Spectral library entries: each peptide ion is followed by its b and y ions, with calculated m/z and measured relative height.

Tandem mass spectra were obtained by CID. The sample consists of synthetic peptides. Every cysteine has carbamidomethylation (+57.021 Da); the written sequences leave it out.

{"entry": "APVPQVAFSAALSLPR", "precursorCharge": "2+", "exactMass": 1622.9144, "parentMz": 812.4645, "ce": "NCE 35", "moz": [268.166,272.172,385.256,472.288,493.277,585.372,592.345,630.359,656.409,663.382,678.885,727.446,728.420,776.946,814.478,961.547,968.520,1032.584,1039.557,1131.652,1152.641,1239.673,1259.711,1352.757,1356.763,1455.832], "height": [10,40,50,60,10,50,40,20,60,30,999,70,120,10,30,180,10,270,20,160,20,20,20,10,200,20], "assignment": ["b3","y2","y3","y4","b5","y5","b6","y12++","y6","b7","y13++","y7","y14++","y15++","y8","y9","b10","y10","b11","y11","b12","b13","y12","b14","y13","y14"]}

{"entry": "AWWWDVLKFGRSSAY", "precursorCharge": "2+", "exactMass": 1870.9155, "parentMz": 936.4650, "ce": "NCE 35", "moz": [427.182,444.203,514.780,543.282,564.314,583.283,616.816,621.828,630.282,640.305,645.327,714.867,723.378,745.309,766.893,787.373,807.907,810.410,844.378,845.928,900.946,915.468,957.462,1028.552,1085.557,1127.621,1232.625,1242.648,1289.647,1428.727,1445.748,1614.806], "height": [20,140,40,30,30,70,10,20,60,549,10,110,150,120,30,999,899,70,170,180,130,569,160,609,20,430,180,430,30,280,20,70], "assignment": ["y4","b3","y9++","b8++","y10++","y5","b9++","y11++","b4","y6","b10++","y12++","b11++","b5","b12++","y7","y13++","b13++","b6","b14++","y14++","y8","b7","y9","b8","y10","b9","y11","b10","y12","b11","y13"]}

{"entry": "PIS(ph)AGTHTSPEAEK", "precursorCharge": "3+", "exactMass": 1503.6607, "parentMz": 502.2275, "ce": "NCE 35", "moz": [147.113,211.144,276.155,287.148,347.193,372.657,378.142,381.187,423.181,449.180,449.717,466.697,476.235,528.751,564.270,573.288,579.745,607.249,615.264,647.769,660.320,679.785,704.311,744.308,761.368], "height": [67,333,67,67,599,400,400,133,866,333,400,133,400,400,932,866,133,133,200,999,866,200,266,133,866], "assignment": ["y1","b2","y2","y5++","y3","b7++","b3","y7++","b8++","b4","y8++","b9++","y4","y10++","y11++","y5","b11++","b6","b12++","y12++","y6","b13++","y13++","b7","y7"]}

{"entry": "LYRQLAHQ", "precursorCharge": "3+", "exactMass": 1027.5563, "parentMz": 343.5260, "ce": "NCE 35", "moz": [147.076,277.155,281.161,284.135,298.661,337.703,355.172,373.221,376.712,433.256,441.751,458.243,468.257,561.314,745.436], "height": [100,60,70,20,30,180,150,20,619,30,200,999,50,20,10], "assignment": ["y1","b2","b4++","y2","y5++","b5++","y3","b6++","y6++","b3","b7++","y7++","y4","b4","b6"]}

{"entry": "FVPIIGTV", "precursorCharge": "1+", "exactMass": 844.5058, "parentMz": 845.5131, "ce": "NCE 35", "moz": [344.197,389.239,457.281,570.365,599.376,627.386,728.434], "height": [10,30,80,260,999,170,440], "assignment": ["b3","y4","b4","b5","y6","b6","b7"]}

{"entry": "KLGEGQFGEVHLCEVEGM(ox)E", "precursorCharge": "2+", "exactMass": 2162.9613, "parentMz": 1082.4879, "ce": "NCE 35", "moz": [428.250,481.160,580.228,613.330,709.271,728.356,760.399,792.877,817.420,842.412,869.302,906.933,935.444,946.463,961.898,982.386,1008.961,1018.440,1045.531,1119.445,1182.590,1218.513,1295.674,1347.556,1404.577,1455.705,1551.645,1584.748,1683.816,1736.725,1812.859], "height": [49,49,73,49,24,49,122,171,49,366,195,999,317,244,122,122,585,244,487,341,341,171,439,24,122,97,97,146,195,73,49], "assignment": ["b4","y4","y5","b6","y6","b13++","b7","b14++","b8","b15++","y7","b16++","b17++","b9","y17++","y8","b18++","y18++","b10","y9","b11","y10","b12","y11","y12","b13","y13","b14","b15","y15","b16"]}